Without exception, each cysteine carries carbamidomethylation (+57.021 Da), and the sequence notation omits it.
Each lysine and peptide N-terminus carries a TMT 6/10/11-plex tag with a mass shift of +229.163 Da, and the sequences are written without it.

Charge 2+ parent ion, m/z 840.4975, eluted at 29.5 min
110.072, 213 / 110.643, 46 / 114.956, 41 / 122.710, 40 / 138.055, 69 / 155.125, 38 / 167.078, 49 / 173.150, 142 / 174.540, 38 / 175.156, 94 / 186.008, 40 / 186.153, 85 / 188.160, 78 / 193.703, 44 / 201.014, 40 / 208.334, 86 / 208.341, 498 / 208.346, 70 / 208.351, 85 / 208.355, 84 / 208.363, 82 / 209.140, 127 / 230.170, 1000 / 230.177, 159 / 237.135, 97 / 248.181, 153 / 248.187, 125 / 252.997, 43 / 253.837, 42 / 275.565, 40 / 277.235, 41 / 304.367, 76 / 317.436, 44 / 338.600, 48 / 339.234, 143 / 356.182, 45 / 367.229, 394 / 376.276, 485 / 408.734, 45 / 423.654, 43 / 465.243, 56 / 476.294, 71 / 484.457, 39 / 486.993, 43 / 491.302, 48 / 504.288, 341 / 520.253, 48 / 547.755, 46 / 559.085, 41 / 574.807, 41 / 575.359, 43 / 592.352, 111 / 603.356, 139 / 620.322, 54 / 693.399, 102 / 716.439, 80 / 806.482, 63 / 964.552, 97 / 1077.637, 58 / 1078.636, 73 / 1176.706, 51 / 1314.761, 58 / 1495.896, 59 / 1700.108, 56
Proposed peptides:
* HHVLGTITTDK (0.99)
Modifications: only the fixed ones; Mass error: +1.9 ppm; Bond coverage: 9 of 10; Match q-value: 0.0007
Annotated peaks: 110.072 (imm(H)), 230.170 (tag ion), 339.234 (a1), 367.229 (b1), 376.276 (y1), 476.294 (a2), 491.302 (y2), 504.288 (b2), 575.359 (a3), 592.352 (y3), 603.356 (b3), 693.399 (y4), 716.439 (b4), 806.482 (y5), 964.552 (y7), 1077.637 (y8), 1078.636 (y8 isotope), 1176.706 (y9)

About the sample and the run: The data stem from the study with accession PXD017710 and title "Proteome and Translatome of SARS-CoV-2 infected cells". Derived from Homo sapiens. Recorded for this sample: run type: fraction series; material: cells; fraction: 5. Protease: trypsin. Spectra were acquired by HCD fragmentation; the instrument was Q Exactive HF.